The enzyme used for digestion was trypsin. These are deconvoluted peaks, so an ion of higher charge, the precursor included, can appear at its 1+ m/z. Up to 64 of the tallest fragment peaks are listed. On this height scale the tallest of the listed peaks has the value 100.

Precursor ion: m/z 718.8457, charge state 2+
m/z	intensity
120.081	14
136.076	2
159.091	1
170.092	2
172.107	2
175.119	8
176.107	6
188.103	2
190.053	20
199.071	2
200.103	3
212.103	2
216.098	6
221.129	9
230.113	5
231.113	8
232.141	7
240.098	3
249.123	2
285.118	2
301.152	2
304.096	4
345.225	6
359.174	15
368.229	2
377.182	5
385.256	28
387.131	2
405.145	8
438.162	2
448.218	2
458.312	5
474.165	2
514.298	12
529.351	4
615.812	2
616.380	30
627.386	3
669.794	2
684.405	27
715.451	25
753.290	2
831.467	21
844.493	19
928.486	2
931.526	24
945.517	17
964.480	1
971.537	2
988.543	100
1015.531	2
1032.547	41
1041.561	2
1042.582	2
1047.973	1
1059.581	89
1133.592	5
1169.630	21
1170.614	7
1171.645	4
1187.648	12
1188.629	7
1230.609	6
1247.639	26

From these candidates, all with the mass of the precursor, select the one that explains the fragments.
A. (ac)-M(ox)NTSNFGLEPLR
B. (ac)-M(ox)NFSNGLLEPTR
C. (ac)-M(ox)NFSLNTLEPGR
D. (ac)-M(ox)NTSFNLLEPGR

Selected: A, (ac)-M(ox)NTSNFGLEPLR. In terms of matched b and y ions, the counts are 14 for A, 5 for B, 6 for C and 11 for D.

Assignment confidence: 99%
What each peak is:
- 120.081: imm F
- 175.119: y1
- 190.053: b1
- 240.098: b2-CH4SO
- 304.096: b2
- 368.229: y3-NH3
- 385.256: y3
- 387.131: b3-H2O
- 405.145: b3
- 474.165: b4-H2O
- 514.298: y4
- 615.812: y11-NH3(2+)
- 627.386: y5
- 684.405: y6
- 753.290: b6
- 831.467: y7
- 928.486: y8-NH3
- 945.517: y8
- 1015.531: y9-NH3
- 1032.547: y9
- 1133.592: y10
- 1230.609: y11-NH3
- 1247.639: y11